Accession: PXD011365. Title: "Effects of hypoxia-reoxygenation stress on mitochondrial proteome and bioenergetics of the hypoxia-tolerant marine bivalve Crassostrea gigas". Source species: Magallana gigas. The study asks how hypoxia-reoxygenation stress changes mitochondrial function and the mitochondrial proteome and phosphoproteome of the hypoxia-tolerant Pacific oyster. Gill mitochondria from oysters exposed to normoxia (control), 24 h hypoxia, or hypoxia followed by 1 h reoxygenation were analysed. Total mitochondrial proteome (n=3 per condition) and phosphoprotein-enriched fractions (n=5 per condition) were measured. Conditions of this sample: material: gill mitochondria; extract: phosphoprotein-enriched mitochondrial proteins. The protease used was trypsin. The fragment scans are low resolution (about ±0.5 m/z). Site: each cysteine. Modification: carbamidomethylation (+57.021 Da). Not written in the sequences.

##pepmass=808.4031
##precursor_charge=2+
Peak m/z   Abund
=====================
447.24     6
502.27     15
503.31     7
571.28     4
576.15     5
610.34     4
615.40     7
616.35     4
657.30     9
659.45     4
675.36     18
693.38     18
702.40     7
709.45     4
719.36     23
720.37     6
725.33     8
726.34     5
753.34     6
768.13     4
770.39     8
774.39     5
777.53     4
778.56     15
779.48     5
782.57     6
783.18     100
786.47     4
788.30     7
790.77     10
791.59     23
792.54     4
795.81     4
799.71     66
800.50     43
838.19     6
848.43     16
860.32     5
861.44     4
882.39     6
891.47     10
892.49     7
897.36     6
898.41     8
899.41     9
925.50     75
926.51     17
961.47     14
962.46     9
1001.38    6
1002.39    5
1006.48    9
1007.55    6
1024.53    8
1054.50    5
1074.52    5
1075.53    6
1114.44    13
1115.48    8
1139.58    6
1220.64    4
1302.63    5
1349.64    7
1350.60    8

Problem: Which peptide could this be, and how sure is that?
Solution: HEETLDLYLPETR
Est. probability: 99%

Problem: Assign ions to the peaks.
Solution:
- 502.27: y(4)
- 615.40: y(5) +L
- 778.56: y(6) +Y
- 891.47: y(7) +L
- 1006.48: y(8) +D
- 1220.64: y(10) +TL
- 1349.64: y(11) +E
- 675.36: y(11) 2+
- 610.34: b(5)
- 725.33: b(6) +D
- 1001.38: b(8) +LY
- 1114.44: b(9) +L
- 799.71: p-H2O 2+
- 503.31: y(4) M+1
- 726.34: b(6) M+1
- 779.48: y(6) M+1
- 892.49: y(7) M+1
- 1002.39: b(8) M+1
- 1007.55: y(8) M+1
- 1115.48: b(9) M+1

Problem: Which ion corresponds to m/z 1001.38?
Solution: m/z 1001.38: b(8), the first 8 residues (HEETLDLY), charge 1+.

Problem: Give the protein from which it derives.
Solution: Arylformamidase (A0A8W8JWM8), residues 99 to 111 (shared; other genes: 4).

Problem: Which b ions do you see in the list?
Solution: b5, b6, b8 and b9.

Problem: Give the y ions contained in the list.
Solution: y4, y5, y6, y7, y8, y10 and y11.